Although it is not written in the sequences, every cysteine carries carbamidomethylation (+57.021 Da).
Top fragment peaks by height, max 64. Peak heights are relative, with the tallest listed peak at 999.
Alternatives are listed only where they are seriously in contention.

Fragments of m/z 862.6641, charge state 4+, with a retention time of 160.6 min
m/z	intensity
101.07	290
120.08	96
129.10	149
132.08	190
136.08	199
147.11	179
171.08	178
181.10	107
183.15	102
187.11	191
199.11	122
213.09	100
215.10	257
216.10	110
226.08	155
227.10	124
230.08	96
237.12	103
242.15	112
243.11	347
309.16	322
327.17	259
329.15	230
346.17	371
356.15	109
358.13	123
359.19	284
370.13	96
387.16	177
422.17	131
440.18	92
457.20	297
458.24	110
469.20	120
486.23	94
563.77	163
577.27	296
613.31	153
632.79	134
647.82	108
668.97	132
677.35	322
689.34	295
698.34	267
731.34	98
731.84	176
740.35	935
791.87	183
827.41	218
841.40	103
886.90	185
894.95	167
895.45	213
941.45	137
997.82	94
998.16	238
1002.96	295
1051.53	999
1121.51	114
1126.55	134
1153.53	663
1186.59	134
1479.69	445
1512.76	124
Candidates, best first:
1. VDNQPEELVRSAEDVSTVPTQPDNPFSHPDK (strong, 90%)
PTMs: none
Molecular formula: C147H227N41O55
Theoretical neutral mass: 3446.6226 Da
Matched intensity: 50%
Bonds covered: 11 of 30
Organism: Homo sapiens
Observed mass: 3446.627 Da
Interpreted peaks:
* 101.07 = Imm-Q
* 120.08 = Imm-F
* 129.10 = y1-H2O
* 147.11 = y1
* 187.11 = a2
* 215.10 = b2
* 309.16 = PTQ-H2O internal
* 327.17 = PTQ internal
* 329.15 = b3
* 356.15 = PEE internal
* 358.13 = DNQ internal
* 359.19 = y3
* 440.18 = b4-NH3
* 457.20 = b4
* 469.20 = NQPE internal
* 577.27 = y10++
* 632.79 = y11-NH3++
* 731.34 = y13-H2O++
* 731.84 = y13-NH3++
* 740.35 = y13++
* 791.87 = b14++
* 827.41 = y7
* 841.40 = b15++
* 941.45 = y8
* 997.82 = y27+++
* 998.16 = y27+++ iso1
* 1153.53 = y10
* 1479.69 = y13

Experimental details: Sample organism: Homo sapiens. Recorded for this sample: material: colorectal tissue, microdissected cells (FFPE); clinical group: adenoma. Proteins were proteolysed with trypsin. MS2 fragmentation method: HCD.